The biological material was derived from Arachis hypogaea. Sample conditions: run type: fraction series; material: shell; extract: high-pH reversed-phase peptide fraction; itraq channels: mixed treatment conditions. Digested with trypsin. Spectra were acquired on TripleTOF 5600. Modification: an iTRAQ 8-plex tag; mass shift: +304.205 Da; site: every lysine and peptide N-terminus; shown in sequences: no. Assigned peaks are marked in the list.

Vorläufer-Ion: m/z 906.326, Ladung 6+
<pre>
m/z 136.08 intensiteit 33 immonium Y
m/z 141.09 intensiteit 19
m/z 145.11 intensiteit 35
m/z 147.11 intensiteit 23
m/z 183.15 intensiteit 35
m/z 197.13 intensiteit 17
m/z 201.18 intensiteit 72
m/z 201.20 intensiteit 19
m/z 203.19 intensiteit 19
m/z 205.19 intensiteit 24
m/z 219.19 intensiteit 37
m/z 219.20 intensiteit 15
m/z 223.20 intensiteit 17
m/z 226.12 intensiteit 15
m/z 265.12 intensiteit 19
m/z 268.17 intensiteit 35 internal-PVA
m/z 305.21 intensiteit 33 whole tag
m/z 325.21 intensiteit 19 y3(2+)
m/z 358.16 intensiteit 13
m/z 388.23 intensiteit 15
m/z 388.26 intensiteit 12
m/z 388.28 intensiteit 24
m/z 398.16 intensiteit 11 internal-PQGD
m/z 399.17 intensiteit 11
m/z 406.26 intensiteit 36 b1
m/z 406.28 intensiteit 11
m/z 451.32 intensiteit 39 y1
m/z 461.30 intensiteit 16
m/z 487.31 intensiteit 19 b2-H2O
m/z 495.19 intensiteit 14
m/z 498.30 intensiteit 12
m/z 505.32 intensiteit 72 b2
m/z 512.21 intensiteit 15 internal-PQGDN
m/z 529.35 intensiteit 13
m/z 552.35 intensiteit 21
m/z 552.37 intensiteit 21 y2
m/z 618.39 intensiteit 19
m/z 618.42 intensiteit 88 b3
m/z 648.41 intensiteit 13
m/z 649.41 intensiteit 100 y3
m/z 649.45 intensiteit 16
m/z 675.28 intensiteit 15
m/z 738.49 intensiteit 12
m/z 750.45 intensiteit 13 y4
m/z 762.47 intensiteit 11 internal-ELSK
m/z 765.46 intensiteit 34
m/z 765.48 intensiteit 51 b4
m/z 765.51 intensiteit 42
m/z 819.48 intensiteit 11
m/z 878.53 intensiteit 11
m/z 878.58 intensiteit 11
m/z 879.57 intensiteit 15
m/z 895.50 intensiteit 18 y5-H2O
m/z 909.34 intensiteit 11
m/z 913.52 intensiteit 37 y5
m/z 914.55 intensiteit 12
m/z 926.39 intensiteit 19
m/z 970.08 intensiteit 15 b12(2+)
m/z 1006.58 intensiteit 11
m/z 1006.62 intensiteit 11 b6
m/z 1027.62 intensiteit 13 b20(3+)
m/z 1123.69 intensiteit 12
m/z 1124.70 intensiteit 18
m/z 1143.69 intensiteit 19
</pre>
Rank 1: TVLFLQNDGTLKPVAIELSKPNPQGDNYGPISTVYTPTK [strong, 90%]
Elemental formula: C219[13C]28H399N59[15N]4O72
Monoisotopic mass: 5432.0318 Da
Share of listed intensity explained: 45%
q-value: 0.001
Measured neutral mass: 5431.912 Da